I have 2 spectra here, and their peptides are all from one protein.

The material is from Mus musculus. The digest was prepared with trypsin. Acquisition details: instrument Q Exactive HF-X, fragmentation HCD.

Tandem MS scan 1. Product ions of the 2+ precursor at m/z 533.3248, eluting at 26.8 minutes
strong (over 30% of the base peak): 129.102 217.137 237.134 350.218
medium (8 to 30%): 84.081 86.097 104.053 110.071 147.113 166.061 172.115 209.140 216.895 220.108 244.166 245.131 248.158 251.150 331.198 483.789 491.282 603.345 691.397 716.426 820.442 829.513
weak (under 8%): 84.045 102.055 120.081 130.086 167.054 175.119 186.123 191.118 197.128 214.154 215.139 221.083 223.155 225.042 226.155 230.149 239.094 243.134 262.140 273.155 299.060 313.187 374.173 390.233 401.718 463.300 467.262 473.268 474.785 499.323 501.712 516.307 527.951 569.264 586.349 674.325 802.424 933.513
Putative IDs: {"VHLLSGKSPK": "very high, 99%"}
Interpreted peaks: imm(K-NH3) 84.081, imm(L/I) 86.097, imm(H) 110.071, y1-H2O 129.102, y1-NH3 130.086, y1 147.113, a2 209.140, y2-H2O 226.155, b2 237.134, y2 244.166, int(SGK) 273.155, y3-H2O 313.187, y3 331.198, b3 350.218, b4 463.300, y9-H2O^2 474.785, y9^2 483.789, y6 603.345, y7 716.426, y8 829.513

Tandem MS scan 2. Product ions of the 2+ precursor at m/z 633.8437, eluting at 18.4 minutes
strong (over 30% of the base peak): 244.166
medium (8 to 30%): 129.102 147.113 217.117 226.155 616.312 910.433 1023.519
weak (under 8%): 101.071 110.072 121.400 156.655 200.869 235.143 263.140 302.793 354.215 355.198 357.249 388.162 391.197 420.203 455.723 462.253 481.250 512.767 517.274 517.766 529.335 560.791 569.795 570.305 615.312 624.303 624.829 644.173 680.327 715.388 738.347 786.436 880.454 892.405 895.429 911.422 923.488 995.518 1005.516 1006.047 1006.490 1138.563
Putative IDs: {"KSQHAADTALPK": "very high, 99%"}
Interpreted peaks: imm(Q) 101.071, imm(H) 110.072, y1-H2O 129.102, y1 147.113, y2-H2O 226.155, y2 244.166, y3 357.249, b8^2 420.203, b9^2 455.723, y9^2 462.253, b4 481.250, y10-H2O^2 517.274, y10-NH3^2 517.766, y5 529.335, b11^2 560.791, y11^2 569.795, p-H2O^2 624.829, y7 715.388, b7 738.347, y8 786.436, b9 910.433, y9 923.488, b10-H2O 1005.516, b10-NH3 1006.490, b10 1023.519

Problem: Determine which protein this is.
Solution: Treacle protein (Tcof1, O08784).

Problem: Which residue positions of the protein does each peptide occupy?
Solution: VHLLSGKSPK (147-156), KSQHAADTALPK (1092-1103).

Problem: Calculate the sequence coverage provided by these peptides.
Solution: Together they cover 22 out of 1320 residues (2%).